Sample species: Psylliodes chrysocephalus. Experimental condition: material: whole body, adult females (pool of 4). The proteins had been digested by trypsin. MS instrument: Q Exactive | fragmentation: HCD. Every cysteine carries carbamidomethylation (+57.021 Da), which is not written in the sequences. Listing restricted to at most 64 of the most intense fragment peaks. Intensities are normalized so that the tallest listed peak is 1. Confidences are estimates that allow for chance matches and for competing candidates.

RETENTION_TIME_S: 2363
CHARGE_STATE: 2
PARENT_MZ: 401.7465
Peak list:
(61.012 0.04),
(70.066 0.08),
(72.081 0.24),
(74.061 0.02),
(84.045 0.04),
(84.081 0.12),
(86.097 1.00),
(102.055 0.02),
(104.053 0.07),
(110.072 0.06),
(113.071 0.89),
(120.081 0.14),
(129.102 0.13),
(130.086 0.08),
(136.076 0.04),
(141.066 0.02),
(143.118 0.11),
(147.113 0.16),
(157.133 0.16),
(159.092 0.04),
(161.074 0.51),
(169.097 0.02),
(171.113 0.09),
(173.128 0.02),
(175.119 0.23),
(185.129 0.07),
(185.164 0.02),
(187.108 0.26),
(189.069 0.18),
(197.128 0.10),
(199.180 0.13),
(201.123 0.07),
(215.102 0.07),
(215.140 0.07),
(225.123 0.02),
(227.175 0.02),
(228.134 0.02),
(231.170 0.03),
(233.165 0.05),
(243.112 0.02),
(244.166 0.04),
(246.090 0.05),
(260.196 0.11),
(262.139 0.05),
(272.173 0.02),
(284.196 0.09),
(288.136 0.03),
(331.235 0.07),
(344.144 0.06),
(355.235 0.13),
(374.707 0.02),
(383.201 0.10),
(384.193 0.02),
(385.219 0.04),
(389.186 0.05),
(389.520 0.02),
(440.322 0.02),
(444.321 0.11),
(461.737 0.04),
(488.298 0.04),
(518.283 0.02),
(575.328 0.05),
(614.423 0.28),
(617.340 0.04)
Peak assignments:
ion	m/z
y(1)	147.113
y(2)	260.196
y(3)	331.235
y(4)	444.321
y(6)	614.423
b(2)	189.069
b(3)	246.090
y(1)-H2O	129.102
y(1)-NH3	130.086
a(2)	161.074
internal-GIL	284.196
internal-GILA	355.235
K-NH3 immonium	84.081
L/I immonium	86.097
M immonium	104.053
Peptide: GMGILALK
ID confidence: 0.99
Modifications: none | Chemical formula: C36H67N9O9S | Calculated monoisotopic mass: 801.4782 Da | Mass error: +0.3 ppm | Explained intensity: 45% | Bonds covered: 6 of 7 | Source protein: TOG domain-containing protein (PSYICH_LOCUS787, A0A9P0G645) | Order not shown by the fragments: G1-M2